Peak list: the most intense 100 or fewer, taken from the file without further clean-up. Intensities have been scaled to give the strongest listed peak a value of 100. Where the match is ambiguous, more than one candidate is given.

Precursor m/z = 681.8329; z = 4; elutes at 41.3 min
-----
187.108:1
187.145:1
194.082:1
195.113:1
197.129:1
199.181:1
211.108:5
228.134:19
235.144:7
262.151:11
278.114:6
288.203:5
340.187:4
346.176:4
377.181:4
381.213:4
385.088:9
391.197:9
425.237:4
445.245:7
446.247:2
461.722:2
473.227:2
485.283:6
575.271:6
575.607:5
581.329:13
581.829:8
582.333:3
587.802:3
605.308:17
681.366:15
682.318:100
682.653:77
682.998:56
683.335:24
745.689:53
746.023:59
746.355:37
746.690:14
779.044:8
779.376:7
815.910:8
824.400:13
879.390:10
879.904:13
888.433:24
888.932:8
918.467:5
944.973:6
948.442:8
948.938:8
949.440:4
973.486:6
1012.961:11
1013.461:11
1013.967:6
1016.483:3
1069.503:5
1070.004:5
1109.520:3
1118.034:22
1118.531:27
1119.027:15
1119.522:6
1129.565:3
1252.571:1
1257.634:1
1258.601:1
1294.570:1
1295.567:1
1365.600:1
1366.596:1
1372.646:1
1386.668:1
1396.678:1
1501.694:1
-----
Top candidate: LNYVPLEKQEEERQEGGQSESFK - good
Formula: C117H182N32O43; Monoisotopic mass: 2723.3039 Da; Precursor mass error: -0.5 ppm; Share of listed intensity explained: 39%; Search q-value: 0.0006; Neutral mass: 2723.302 Da; Stretches of unproven order: L1-N2, K8-E20, S21-K23
Matched peaks:
  211.108 b2-17
  228.134 b2
  340.187 internal PLE
  377.181 internal NYV
  381.213 y3
  391.197 b3
  745.689 y19^3
  746.023 y19^3+i
  746.355 y19^3+2i
  746.690 y19^3+3i
  948.442 y16^2
  948.938 y16^2+i
  949.440 y16^2+2i
  1012.961 y17^2
  1013.461 y17^2+i
  1013.967 y17^2+2i
  1069.503 y18^2
  1070.004 y18^2+i
  1109.520 y19-17^2
  1118.034 y19^2
  1118.531 y19^2+i
  1119.027 y19^2+2i
  1119.522 y19^2+3i

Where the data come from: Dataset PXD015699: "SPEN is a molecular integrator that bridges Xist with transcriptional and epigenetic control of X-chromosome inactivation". The sample was prepared from Mus musculus. Digest: trypsin. Measured on Q Exactive HF-X (HCD).